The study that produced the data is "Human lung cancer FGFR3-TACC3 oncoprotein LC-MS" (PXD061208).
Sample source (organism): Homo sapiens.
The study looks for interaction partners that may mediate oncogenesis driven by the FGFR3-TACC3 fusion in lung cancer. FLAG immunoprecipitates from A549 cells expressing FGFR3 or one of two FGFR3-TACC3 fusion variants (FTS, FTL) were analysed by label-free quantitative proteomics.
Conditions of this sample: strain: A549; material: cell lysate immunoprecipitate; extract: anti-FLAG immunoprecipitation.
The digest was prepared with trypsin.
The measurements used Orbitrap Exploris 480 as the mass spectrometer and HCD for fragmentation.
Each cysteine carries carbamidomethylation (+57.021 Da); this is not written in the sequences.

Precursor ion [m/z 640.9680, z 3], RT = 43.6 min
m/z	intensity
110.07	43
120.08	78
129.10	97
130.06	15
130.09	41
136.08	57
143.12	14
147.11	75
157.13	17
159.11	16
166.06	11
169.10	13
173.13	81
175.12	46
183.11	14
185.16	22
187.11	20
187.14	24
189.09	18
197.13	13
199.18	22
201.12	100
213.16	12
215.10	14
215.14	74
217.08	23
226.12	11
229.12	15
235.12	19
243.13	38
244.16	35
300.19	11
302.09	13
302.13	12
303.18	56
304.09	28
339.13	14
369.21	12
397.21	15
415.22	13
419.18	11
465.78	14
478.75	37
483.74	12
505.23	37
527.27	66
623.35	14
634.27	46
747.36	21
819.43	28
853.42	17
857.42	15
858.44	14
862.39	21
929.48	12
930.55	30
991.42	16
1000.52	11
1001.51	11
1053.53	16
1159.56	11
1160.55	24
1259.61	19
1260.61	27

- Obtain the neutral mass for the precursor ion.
  A neutral mass of 1919.882 Da follows from (m/z − 1.00728) × 3.

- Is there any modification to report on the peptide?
  No, none to report.

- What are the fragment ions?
  175.12 = y1 +R; 303.18 = y2 +Q; 505.23 = y4 +SD; 634.27 = y5 +E; 747.36 = y6 +L; 862.39 = y7 +D; 991.42 = y8 +E; 215.10 = b2 +VD; 302.13 = b3 +S; 415.22 = b4 +L; 397.21 = b4-H2O; 187.11 = a2

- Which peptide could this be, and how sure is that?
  {"VDSLVSLSEEDLESDQR": "secure, 99%"}

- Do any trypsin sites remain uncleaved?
  The peptide contains none.